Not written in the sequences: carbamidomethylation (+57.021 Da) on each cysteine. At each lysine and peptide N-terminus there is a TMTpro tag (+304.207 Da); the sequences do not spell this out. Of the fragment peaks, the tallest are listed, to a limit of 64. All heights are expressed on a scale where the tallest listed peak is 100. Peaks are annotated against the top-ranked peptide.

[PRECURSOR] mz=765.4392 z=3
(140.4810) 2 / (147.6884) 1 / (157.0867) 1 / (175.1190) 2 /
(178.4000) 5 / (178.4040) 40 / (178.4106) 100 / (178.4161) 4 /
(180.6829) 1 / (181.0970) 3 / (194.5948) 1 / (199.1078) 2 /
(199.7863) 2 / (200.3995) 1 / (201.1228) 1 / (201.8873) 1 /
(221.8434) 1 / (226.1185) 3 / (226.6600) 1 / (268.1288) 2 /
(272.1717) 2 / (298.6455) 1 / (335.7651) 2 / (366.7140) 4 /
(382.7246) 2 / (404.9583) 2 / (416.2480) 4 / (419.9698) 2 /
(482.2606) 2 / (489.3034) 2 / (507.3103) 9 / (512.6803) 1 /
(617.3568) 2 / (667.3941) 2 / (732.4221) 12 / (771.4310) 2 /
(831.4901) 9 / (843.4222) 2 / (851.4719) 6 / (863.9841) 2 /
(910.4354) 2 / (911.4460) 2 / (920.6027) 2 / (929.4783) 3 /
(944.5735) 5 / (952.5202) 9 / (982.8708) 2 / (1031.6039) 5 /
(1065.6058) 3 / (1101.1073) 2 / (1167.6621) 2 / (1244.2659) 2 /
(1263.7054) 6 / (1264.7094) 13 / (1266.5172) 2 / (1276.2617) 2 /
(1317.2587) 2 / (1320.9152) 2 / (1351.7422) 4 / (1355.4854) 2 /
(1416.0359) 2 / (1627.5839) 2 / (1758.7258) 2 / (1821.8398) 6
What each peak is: 175.1190 is y1; 272.1717 is y2; 382.7246 is y7++; 489.3034 is b2-H2O; 507.3103 is b2; 667.3941 is y6; 732.4221 is b4; 831.4901 is b5; 851.4719 is y8; 944.5735 is b6; 952.5202 is y9; 1031.6039 is b7; 1065.6058 is y10; 1263.7054 is y12
Interpretation: TTPQVLSPTITSPPNALPR (confidence 99%)
PTMs: only the fixed ones | Formula: C96[13C]7H173N25[15N]2O31 | Theoretical neutral mass: 2293.2966 Da | Precursor error: -0.4 ppm | Matched intensity: 22% | Backbone bonds with an ion: 12 of 18 | Protein match: Cell division cycle protein 27 homolog (CDC27, P30260) | Precursor neutral mass: 2293.296 Da | Termini: one end was not made by the enzyme | Residues whose order the peaks leave open: T1-T2, P3-Q4, P8-T9, P14-L17

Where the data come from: The biological source of the sample is Homo sapiens. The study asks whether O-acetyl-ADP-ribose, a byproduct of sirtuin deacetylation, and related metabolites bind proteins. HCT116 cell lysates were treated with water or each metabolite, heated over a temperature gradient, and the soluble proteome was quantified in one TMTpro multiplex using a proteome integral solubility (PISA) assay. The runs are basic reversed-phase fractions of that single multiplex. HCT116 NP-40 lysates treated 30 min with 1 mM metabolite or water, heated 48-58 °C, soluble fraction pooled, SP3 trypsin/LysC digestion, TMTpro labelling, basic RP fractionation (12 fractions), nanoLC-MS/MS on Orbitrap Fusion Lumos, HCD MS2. Conditions of this sample: strain: HCT116; material: cell lysate; extract: soluble fraction after 48-58 °C heat gradient; multiplexed treatments: water control, O-acetyl-ADP-ribose, ADP-ribose, nicotinamide, NAD, AMP (1 mM each). Digestion was done with trypsin. Measured on Orbitrap Fusion Lumos (HCD).